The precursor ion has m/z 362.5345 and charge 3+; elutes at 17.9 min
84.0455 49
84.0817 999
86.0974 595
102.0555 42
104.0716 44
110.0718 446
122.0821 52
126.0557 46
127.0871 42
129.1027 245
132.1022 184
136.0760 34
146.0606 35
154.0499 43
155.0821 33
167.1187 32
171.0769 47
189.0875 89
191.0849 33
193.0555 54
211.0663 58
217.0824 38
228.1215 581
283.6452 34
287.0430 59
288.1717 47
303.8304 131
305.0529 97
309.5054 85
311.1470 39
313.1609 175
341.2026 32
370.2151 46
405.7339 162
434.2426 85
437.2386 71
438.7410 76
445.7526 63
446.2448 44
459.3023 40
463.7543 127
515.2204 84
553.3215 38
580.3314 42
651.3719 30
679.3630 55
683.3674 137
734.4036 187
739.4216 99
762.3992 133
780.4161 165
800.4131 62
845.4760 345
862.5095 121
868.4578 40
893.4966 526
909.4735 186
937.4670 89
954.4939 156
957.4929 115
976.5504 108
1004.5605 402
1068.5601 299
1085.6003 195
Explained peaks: immonium K-NH3 84.0817, immonium L/I 86.0974, y8-CH4SO 893.4966, immonium H 110.0718, y1 132.1022, y7 2+ 405.7339, b8 954.4939, y8 957.4929, y6 739.4216, b8-NH3 937.4670, b7-NH3 800.4131, immonium Q-NH3 84.0455, y6 2+ 370.2151, y4 553.3215, precursor-CH4SO 3+ 341.2026
Shortlist:
  KM(+15.99)ASVRQHL, very high, 99%
Modifications: oxidation on M2
Calculated mass: 1084.5811 Da
Error: +0.5 ppm
Explained intensity: 41%
Backbone bonds with an ion: 5 of 8
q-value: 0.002
Protein match: Nucleoprotein TPR (TPR, P12270)

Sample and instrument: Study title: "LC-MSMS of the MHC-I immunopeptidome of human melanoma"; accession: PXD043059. Sample source (organism): Homo sapiens. Sample details: extract: MHC class I immunoprecipitated peptides. Measurement was carried out with no protease digestion. Instrument | orbitrap.